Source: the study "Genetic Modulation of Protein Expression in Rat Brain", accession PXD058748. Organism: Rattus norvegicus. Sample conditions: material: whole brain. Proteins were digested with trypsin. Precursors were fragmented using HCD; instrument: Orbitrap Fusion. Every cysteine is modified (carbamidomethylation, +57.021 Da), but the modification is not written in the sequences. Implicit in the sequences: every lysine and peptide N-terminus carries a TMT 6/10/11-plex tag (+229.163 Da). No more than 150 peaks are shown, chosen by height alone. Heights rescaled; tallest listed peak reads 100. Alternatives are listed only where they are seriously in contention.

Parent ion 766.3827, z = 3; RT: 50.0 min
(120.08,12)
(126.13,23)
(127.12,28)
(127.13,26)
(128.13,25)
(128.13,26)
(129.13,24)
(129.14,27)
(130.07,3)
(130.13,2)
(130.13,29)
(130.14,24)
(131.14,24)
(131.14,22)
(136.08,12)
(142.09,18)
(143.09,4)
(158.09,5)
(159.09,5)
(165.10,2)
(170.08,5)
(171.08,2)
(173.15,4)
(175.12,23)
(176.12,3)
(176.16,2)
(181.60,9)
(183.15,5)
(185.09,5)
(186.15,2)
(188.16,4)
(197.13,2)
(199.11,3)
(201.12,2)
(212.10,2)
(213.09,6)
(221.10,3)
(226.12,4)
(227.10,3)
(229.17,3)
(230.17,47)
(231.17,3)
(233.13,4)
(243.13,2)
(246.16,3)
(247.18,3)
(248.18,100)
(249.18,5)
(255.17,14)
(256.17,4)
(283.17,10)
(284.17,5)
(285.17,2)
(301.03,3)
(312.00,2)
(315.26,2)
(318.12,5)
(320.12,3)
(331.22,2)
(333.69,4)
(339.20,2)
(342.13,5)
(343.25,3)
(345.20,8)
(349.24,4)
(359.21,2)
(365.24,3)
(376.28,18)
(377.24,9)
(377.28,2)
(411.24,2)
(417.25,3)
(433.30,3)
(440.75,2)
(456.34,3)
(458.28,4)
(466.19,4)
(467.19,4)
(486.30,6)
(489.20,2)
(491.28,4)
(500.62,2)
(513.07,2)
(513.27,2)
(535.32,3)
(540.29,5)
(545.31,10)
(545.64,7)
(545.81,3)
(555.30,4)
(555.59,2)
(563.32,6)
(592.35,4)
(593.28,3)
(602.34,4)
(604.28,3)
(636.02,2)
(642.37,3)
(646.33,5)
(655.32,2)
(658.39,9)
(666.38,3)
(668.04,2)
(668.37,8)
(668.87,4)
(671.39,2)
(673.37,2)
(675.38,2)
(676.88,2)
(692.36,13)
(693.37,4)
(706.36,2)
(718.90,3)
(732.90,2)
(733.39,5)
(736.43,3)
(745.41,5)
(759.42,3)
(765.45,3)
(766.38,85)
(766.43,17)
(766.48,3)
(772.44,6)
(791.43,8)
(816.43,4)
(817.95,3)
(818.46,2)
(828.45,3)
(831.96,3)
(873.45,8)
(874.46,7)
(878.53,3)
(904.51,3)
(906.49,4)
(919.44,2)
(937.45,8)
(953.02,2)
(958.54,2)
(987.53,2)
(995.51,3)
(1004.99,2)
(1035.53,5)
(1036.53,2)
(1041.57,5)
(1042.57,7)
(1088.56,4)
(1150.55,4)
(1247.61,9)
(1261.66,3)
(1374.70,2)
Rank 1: M[+15.9949]ESLSSGIPDEFICPITR
P(correct): 0.90
Lower-ranked matches: n/a
Mods: oxidation on M1
Calculated monoisotopic mass: 2296.1282 Da
Error: -0.8 ppm
Intensity explained: 39%
Bonds covered: 11 of 17
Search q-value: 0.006
Precursor neutral mass: 2296.126 Da
Residues the ladder does not order: M1-S3, S5-G7, P15-T17
Annotated peaks:
120.08 immonium F
126.13 reporter ion
127.12 reporter ion
127.13 reporter ion
128.13 reporter ion
128.13 reporter ion
129.13 reporter ion
129.14 reporter ion
130.13 reporter ion
130.13 reporter ion
130.14 reporter ion
131.14 reporter ion
131.14 reporter ion
158.09 y1-NH3
175.12 y1
176.12 y1 13C
230.17 tag ion
231.17 tag ion 13C
486.30 y4
593.28 b3
642.37 b4-CH4SO
646.33 y5
706.36 b4
759.42 y6
816.43 b6-CH4SO
873.45 b7-CH4SO
906.49 y7
919.44 b7-H2O
937.45 b7
1035.53 y8
1036.53 y8 13C
1150.55 y9
1247.61 y10
Further peaks fit a co-eluting peptide: LLCEELCSLNPM[+15.9949]TDK [z=3] - y1 376.28, b2 456.34, y3 592.35, b4 745.41, b5 874.46, b6 987.53